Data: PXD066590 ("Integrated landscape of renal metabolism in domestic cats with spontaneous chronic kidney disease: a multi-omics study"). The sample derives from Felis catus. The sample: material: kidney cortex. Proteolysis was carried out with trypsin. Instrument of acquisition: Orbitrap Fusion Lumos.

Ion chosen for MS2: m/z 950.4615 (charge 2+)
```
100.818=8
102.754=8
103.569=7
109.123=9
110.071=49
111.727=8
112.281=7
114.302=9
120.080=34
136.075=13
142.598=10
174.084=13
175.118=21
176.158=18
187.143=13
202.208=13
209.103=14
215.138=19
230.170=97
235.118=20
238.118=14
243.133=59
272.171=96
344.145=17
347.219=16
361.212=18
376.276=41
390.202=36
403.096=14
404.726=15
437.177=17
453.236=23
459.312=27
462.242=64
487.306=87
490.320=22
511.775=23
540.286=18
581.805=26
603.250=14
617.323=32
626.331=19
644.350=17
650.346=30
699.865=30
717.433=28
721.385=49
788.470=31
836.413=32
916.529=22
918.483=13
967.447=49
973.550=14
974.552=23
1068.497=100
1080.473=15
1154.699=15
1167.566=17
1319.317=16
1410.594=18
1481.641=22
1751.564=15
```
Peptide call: IEFLDDVTMDAC(cam)NK(tmt)
Probability: 90%
Mods: carbamidomethylation on C12 and a TMT 6/10/11-plex tag on K14
Chemical formula: C78[13C]4H131N18[15N]O28S2
Theoretical neutral mass: 1898.8957 Da
Mass error: +6.7 ppm
Bonds covered: 10 of 13
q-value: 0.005
Protein match: D-lactate dehydrogenase (cytochrome) (LDHD, A0ABI7W2B1)
Residues: 412-425
Taxon: Felis catus
Observed mass: 1898.908 Da
Residues whose order the peaks leave open: I1-E2, L4-D6
Assignments:
376.28	y1
490.32	y2
650.35	y3
721.39	y4
836.41	y5
967.45	y6
1068.50	y7
1167.57	y8
243.13	b2
390.20	b3
1410.59	b12
215.14	a2
344.15	int(LDD)
120.08	F immonium
230.17	whole tag